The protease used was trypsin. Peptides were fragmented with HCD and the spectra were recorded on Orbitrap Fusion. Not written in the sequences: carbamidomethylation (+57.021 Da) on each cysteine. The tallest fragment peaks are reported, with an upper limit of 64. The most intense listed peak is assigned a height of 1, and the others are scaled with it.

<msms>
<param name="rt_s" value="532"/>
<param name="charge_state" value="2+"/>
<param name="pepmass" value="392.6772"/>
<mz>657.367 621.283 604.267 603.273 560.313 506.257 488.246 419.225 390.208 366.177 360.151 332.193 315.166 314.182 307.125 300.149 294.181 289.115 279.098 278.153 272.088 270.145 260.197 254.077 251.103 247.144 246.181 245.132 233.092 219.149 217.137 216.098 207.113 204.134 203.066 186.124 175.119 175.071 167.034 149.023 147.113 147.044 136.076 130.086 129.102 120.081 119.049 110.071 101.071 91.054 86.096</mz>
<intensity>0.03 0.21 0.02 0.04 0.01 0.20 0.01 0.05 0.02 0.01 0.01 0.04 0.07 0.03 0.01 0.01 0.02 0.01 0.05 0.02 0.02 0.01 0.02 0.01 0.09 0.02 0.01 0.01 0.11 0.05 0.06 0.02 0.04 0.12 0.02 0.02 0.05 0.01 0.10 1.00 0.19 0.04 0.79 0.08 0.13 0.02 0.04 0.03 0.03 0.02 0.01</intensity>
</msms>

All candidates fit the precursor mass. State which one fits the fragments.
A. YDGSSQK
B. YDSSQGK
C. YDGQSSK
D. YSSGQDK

Option B. How many b and y ions match? 4 for A, 7 for B, 4 for C and 3 for D.

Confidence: very high
Ion assignments: 101.071 (immonium Q); 129.102 (y1-H2O); 130.086 (y1-NH3); 136.076 (immonium Y); 147.113 (y1); 175.071 (internal SS); 186.124 (y2-H2O); 203.066 (internal DS); 204.134 (y2); 216.098 (internal SQ); 251.103 (a2); 279.098 (b2); 314.182 (y3-H2O); 315.166 (y3-NH3); 332.193 (y3); 360.151 (internal SSQG); 419.225 (y4); 488.246 (y5-H2O); 506.257 (y5); 603.273 (y6-H2O); 621.283 (y6)